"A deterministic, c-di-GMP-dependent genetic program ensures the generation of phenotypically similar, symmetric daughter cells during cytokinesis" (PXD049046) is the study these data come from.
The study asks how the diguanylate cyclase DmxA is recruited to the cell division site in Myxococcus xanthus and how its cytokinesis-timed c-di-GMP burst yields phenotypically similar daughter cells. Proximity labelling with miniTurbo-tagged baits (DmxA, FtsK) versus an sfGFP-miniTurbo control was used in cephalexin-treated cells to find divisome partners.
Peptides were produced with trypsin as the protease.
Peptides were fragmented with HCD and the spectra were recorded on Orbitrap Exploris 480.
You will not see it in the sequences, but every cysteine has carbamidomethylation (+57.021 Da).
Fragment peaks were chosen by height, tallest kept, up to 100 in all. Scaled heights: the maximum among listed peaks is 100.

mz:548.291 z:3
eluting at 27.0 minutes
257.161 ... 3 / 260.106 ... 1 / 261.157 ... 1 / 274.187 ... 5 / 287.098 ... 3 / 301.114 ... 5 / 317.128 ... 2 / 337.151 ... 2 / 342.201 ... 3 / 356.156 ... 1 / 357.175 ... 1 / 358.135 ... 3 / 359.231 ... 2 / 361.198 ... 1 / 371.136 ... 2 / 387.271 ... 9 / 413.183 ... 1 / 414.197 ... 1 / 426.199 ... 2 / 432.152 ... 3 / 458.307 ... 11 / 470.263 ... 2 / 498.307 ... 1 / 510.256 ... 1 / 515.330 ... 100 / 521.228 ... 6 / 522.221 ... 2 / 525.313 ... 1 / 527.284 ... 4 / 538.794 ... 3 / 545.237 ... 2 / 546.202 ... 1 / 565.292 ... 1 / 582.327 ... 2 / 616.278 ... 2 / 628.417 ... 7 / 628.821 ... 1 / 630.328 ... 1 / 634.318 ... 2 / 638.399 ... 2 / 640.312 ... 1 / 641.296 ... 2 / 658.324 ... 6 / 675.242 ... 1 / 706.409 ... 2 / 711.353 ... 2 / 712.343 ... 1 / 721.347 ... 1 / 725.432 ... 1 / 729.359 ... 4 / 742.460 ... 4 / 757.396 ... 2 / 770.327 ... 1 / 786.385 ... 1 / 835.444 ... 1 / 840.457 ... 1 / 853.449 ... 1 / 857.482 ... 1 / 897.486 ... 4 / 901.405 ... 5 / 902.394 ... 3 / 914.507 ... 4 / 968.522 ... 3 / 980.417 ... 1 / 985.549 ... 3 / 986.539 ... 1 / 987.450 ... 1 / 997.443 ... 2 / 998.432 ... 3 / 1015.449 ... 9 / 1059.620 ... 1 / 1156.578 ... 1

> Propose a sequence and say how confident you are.
LLDQGMAGDNIGALVR
Estimated probability: 0.99
Alternatives: n/a

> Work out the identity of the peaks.
257.161 -> y2-NH3 | 260.106 -> GMA internal | 274.187 -> y2 | 287.098 -> GDN internal | 301.114 -> DQG internal | 317.128 -> QGM internal | 342.201 -> b3 | 357.175 -> LDQ internal | 358.135 -> AGDN internal | 387.271 -> y3 | 414.197 -> LDQG internal | 432.152 -> DQGM internal | 458.307 -> y4 | 470.263 -> b4 | 498.307 -> y5-NH3 | 510.256 -> b5-NH3 | 515.330 -> y5 | 527.284 -> b5 | 628.417 -> y6 | 630.328 -> a6 | 640.312 -> b6-H2O | 641.296 -> b6-NH3 | 658.324 -> b6 | 711.353 -> b7-H2O | 712.343 -> b7-NH3 | 725.432 -> y7-NH3 | 729.359 -> b7 | 742.460 -> y7 | 786.385 -> b8 | 840.457 -> y8-NH3 | 857.482 -> y8 | 897.486 -> y9-NH3 | 901.405 -> b9 | 914.507 -> y9 | 968.522 -> y10-NH3 | 985.549 -> y10 | 987.450 -> a10 | 997.443 -> b10-H2O | 998.432 -> b10-NH3 | 1015.449 -> b10 | 1156.578 -> y12-NH3